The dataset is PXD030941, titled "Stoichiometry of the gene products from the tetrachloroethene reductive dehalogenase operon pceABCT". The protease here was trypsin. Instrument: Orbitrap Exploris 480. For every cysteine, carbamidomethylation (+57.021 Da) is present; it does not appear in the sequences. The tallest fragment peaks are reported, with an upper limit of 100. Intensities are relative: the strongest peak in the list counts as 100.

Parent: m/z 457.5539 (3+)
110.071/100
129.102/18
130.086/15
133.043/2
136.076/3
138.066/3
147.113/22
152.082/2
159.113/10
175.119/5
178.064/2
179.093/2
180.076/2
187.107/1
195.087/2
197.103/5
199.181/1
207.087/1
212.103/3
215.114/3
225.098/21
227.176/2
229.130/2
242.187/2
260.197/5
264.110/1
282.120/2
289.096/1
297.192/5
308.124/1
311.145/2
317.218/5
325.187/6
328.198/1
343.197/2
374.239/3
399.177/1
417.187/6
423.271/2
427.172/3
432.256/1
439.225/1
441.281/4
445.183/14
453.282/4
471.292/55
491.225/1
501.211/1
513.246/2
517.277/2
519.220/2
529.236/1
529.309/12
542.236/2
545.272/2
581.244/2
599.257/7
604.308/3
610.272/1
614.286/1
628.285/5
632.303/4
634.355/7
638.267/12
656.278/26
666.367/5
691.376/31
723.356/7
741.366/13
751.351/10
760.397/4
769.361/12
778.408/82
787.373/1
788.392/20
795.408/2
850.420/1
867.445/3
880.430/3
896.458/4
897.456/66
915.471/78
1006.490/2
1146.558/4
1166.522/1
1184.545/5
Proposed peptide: SVCQTEHPGISR
Reliability: 0.85
Next best: n/a
Mods: only the fixed ones; Molecular formula: C55H91N19O20S; Precursor error: -0.7 ppm; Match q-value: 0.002; Neutral mass: 1369.640 Da; Specificity: one end was not made by the enzyme
Annotation: 110.071: imm(H) | 133.043: imm(C(cam)) | 159.113: a2 | 175.119: y1 | 187.107: b2 | 432.256: y4 | 529.309: y5 | 666.367: y6 | 795.408: y7 | 896.458: y8 | 1184.545: y10